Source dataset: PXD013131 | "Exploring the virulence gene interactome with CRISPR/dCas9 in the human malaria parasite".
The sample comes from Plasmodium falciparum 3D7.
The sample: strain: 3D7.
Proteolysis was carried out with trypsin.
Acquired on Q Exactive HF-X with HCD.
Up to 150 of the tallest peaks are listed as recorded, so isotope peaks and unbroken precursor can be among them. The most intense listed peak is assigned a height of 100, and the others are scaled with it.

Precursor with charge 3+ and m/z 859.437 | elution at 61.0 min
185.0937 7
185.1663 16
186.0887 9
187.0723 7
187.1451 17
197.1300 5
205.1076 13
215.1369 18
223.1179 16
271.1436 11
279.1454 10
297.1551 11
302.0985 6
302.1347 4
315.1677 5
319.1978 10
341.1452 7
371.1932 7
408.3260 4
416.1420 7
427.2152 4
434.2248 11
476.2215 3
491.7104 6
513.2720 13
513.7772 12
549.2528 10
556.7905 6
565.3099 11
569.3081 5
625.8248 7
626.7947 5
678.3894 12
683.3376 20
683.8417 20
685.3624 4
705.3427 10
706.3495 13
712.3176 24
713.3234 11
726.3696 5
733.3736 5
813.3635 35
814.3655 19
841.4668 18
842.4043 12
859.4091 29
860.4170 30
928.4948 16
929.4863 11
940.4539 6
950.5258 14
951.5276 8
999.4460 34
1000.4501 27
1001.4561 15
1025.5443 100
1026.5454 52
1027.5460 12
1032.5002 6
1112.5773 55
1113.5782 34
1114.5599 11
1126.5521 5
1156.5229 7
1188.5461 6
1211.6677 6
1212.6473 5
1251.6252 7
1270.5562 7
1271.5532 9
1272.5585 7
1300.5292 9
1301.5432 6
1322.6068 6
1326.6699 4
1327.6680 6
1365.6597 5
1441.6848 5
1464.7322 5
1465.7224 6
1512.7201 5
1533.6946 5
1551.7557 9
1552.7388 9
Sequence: ITEDKHLINADDVSPSYINLYR
Estimated confidence: high, 99%
Alternative assignments: none close
Modified residues: none; Elemental formula: C114H178N30O38; Theoretical neutral mass: 2575.2918 Da; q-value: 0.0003; Protein match: High molecular weight rhoptry protein 2 (RhopH2, C0H571); Protein positions: 412-433; Precursor neutral mass: 2575.289 Da; Order not shown by the fragments: I1-T2, E3-I8, N19-R22
Peaks accounted for: 1025.5443: y8 | 1112.5773: y9 | 1026.5454: y8 isotope | 1113.5782: y9 isotope | 683.3376: b12++ | 683.8417: b12++ isotope | 215.1369: b2 | 841.4668: y6 | 187.1451: a2 | 928.4948: y7 | 950.5258: b8 | 513.2720: y8++ | 706.3495: b6-H2O | 1027.5460: y8 2nd isotope | 678.3894: y5 | 513.7772: y8++ isotope | 565.3099: y4 | 186.0887: int. NA | 1551.7557: b14 | 951.5276: b8 isotope | 625.8248: b11++ | 185.0937: int. SP | 187.0723: int. AD | 371.1932: int. VSPS | 416.1420: int. NADD | 556.7905: y9++ | 1327.6680: y11 isotope | 302.0985: int. ADD | 1464.7322: b13 | 1441.6848: y12 | 1512.7201: y13 | 197.1300: b2-H2O | 1365.6597: b12 | 1326.6699: y11 | 302.1347: int. DVS